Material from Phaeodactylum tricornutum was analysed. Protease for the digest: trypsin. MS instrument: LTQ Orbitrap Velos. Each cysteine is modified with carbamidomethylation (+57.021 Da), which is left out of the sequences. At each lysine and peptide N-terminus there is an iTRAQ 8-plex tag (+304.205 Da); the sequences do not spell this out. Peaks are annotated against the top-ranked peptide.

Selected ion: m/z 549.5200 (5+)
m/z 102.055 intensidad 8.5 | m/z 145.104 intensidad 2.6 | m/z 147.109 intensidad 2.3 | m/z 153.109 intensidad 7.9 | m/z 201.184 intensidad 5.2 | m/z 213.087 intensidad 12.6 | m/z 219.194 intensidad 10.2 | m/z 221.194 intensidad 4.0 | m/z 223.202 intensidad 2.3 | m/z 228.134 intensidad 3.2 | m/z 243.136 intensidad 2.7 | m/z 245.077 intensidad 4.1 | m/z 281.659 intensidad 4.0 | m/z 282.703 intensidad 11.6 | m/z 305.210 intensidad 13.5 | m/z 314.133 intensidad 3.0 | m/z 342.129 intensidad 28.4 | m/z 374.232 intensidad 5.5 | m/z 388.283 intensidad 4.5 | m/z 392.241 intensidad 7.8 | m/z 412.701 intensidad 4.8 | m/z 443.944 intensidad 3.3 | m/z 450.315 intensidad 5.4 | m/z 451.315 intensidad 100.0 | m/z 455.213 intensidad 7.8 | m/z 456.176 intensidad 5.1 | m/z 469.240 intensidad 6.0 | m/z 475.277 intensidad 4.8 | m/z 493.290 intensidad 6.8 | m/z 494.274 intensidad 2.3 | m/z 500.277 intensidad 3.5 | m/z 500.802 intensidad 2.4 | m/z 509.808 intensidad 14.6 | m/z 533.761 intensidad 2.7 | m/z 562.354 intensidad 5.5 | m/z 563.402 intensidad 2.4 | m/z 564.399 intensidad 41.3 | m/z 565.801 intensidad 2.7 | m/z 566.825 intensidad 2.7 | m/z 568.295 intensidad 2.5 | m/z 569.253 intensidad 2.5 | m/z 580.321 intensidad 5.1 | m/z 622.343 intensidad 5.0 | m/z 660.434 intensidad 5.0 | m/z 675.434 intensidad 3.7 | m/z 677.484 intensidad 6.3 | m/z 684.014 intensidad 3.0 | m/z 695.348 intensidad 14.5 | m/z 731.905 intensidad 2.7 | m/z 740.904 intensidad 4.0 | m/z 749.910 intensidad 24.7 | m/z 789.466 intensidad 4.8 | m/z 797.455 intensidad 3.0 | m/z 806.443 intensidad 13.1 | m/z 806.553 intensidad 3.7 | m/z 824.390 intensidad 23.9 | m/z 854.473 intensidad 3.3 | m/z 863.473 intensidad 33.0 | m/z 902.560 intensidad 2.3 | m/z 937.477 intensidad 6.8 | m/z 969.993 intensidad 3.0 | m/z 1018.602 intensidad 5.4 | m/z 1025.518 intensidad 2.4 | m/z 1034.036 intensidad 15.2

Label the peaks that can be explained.
- 102.055: Imm-E
- 213.087: PD internal
- 228.134: LN internal
- 245.077: DE internal
- 282.703: y2²⁺
- 305.210: cleaved tag
- 342.129: PDE internal
- 392.241: b1
- 451.315: y1
- 455.213: PDEL internal
- 475.277: b2-H2O
- 493.290: b2
- 500.802: y6-H2O²⁺
- 509.808: y6²⁺
- 564.399: y2
- 566.825: y7²⁺
- 568.295: PDELI internal
- 580.321: b3
- 660.434: KLN internal
- 675.434: LEK internal
- 677.484: y3
- 695.348: b4
- 740.904: b8-H2O²⁺
- 749.910: b8²⁺
- 824.390: b5
- 854.473: b10-H2O²⁺
- 863.473: b10²⁺
- 937.477: b6
- 1018.602: y6
- 1025.518: b13-NH3²⁺
- 1034.036: b13²⁺

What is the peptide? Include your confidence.
STSDELEKLNPDELIK (prob. 90%)

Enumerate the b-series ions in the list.
b1, b2, b3, b4, b5, b6, b8, b10 and b13.

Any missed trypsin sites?
1 skipped, after K8.

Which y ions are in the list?
y1, y2, y3, y6 and y7.